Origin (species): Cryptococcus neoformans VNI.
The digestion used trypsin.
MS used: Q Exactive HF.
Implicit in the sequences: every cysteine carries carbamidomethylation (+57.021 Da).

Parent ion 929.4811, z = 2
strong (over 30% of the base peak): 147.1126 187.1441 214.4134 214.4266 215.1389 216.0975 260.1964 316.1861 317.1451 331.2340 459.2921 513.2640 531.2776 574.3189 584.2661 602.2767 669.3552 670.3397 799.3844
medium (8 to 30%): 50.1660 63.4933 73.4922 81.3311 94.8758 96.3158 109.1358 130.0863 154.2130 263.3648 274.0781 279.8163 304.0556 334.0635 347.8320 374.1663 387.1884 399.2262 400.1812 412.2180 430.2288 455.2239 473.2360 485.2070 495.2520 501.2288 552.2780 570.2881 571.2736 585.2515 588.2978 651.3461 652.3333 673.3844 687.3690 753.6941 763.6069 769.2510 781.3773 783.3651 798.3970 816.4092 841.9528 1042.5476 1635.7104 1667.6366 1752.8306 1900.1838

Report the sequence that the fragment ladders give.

From precursor m/z 929.4811 and charge 2+, the neutral mass comes to 1856.948 Da.

y series, C-terminal residue first, counted from water plus a proton (19.018):
y1 147.1126: +128.0948 = K
y2 260.1964: +113.0838 = L/I
y3 331.2340: +71.0376 = A
y4 459.2921: +128.0581 = Q
y5 574.3189: +115.0268 = D
y6 673.3844: +99.0655 = V
y 1042.5476: +369.1632 = an open gap
Going from the last y ion to the whole peptide (MH+): 815.41 = an open gap

b ladder, read from the N-terminal end, beginning with a proton (1.007):
b2 215.1389: +214.1316 = a gap that fits L/I + T (order open)
b3 316.1861: +101.0472 = T
b4 430.2288: +114.0427 = N
b5 531.2776: +101.0488 = T
b6 588.2978: +57.0202 = G
b7 687.3690: +99.0712 = V
b8 816.4092: +129.0402 = E

So far the sequence reads [214.1316]TNTGVE[369.1632]VDQALK, with masses in place of the unread parts. Mass does not tell L from I, so L stands for either.

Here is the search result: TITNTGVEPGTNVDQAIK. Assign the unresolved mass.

214.1316 = TI (calculated 214.132)
369.1632 = PGTN (calculated 369.165)
Calculated mass 1856.948 Da; observed 1856.948 Da.

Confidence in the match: 99%
Ion assignments:
147.1126,y1
260.1964,y2
331.2340,y3
459.2921,y4
574.3189,y5
673.3844,y6
1042.5476,y10
215.1389,b2
316.1861,b3
430.2288,b4
531.2776,b5
588.2978,b6
687.3690,b7
816.4092,b8
130.0863,y1-NH3
412.2180,b4-H2O
513.2640,b5-H2O
570.2881,b6-H2O
571.2736,b6-NH3
669.3552,b7-H2O
670.3397,b7-NH3
798.3970,b8-H2O
799.3844,b8-NH3
187.1441,a2
216.0975,int TN
317.1451,int TNT
374.1663,int TNTG
387.1884,int TGVE
584.2661,int PGTNVD